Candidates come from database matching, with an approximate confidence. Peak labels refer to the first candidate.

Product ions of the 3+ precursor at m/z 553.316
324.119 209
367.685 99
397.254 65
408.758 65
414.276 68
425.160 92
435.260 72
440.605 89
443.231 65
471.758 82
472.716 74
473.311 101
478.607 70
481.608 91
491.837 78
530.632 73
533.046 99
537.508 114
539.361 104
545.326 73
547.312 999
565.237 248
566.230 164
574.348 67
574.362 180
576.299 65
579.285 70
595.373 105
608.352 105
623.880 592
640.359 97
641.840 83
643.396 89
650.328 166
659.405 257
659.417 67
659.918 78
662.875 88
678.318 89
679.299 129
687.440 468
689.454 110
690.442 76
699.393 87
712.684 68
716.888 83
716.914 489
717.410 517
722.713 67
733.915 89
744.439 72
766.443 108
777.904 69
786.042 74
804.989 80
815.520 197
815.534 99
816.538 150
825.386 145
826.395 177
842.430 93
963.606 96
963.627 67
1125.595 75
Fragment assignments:
ion	m/z
y5	473.311
y6 +T	574.362
y7 +I	687.440
y8 +K	815.534
y11(2+) +NIF	595.373
y12(2+) +G	623.880
y13(2+) +A	659.405
y14(2+) +D	716.914
b3-NH3	324.119
b6-H2O	565.237
b6-NH3	566.230
b7-H2O	678.318
b7-NH3	679.299
b8-H2O	825.386
parent-H2O(3+)	547.312
y14(2+) 13C	717.410
What it could be:
#1 QPDAGNIFKITGLGVK: 99%
Elemental formula: C75H124N20O22
Calculated monoisotopic mass: 1656.9199 Da
Explained intensity: 53%
Bond coverage: 8 of 15
Protein: Regucalcin (Rgn, Q64374)
Position in protein: 275-290
Protein's organism: Mus musculus
Measured neutral mass: 1656.926 Da
Residues the ladder does not order: Q1-P2, N6-F8, G12-K16

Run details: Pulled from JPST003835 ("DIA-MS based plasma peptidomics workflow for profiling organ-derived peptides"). Sample species: Mus musculus. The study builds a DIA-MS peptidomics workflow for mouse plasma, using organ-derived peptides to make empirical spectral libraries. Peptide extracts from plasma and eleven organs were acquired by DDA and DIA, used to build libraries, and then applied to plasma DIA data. No protease digestion was performed before the peptides were measured. What were the spectra measured on? timsTOF HT.